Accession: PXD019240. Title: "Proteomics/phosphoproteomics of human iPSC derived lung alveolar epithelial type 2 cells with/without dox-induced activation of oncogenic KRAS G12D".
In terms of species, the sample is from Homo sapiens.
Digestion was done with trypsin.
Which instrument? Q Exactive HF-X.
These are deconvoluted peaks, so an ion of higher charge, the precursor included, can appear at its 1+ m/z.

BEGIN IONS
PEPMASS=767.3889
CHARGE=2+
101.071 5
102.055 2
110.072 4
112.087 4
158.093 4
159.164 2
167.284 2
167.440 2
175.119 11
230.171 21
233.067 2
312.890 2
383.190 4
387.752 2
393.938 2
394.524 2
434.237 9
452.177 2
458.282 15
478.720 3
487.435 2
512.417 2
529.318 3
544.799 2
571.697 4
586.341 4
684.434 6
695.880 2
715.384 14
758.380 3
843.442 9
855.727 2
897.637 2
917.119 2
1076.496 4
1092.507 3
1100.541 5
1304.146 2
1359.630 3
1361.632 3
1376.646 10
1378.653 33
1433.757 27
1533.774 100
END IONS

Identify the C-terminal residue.
Arginine [R].

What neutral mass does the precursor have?
With 1.00728 as the proton mass, (m/z − 1.00728) × 2 = 1532.763 Da.

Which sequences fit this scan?
(+229.16)-K(+100.02)AGEQQETASR (fairly confident)

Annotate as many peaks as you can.
101.071  imm. Q
102.055  imm. E
112.087  imm. R-NH3
158.093  y1-NH3
175.119  y1
230.171  cleaved tag
434.237  y4
458.282  b1
529.318  b2
586.341  b3
715.384  b4
758.380  prec-H2O^2+
843.442  b5
1076.496  y10
1100.541  b7
1533.774  prec

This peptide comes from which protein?
Nuclear mitotic apparatus protein 1 (NUMA1, Q14980), residues 925 to 935.

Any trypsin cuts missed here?
Zero.

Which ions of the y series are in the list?
y1, y4 and y10.

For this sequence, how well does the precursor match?
The theoretical m/z is 767.3890, which gives an error of -0.1 ppm.